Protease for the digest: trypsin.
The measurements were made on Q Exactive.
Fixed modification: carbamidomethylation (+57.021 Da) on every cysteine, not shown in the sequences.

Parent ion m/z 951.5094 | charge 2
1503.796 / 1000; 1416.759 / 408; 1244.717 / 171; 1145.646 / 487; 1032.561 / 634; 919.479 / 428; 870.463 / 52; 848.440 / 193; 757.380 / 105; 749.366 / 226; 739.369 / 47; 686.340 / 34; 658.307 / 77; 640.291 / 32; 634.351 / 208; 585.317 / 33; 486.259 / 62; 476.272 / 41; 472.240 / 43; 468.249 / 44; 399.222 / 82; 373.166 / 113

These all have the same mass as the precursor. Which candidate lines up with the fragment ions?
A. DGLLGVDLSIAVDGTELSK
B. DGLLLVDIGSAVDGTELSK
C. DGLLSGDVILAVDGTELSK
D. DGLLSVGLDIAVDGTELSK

C, i.e. DGLLSGDVILAVDGTELSK. Count the b and y ions that match: 9 for A, 7 for B, 15 for C and 12 for D.

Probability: 0.99
Peak labels:
- 1503.796: y15
- 1032.561: y10
- 1145.646: y11
- 919.479: y9
- 1416.759: y14
- 749.366: y7
- 634.351: y6
- 848.440: y8
- 1244.717: y12
- 757.380: b8
- 399.222: b4
- 658.307: b7
- 486.259: b5
- 870.463: b9
- 739.369: b8-H2O
- 468.249: b5-H2O
- 476.272: y4
- 640.291: b7-H2O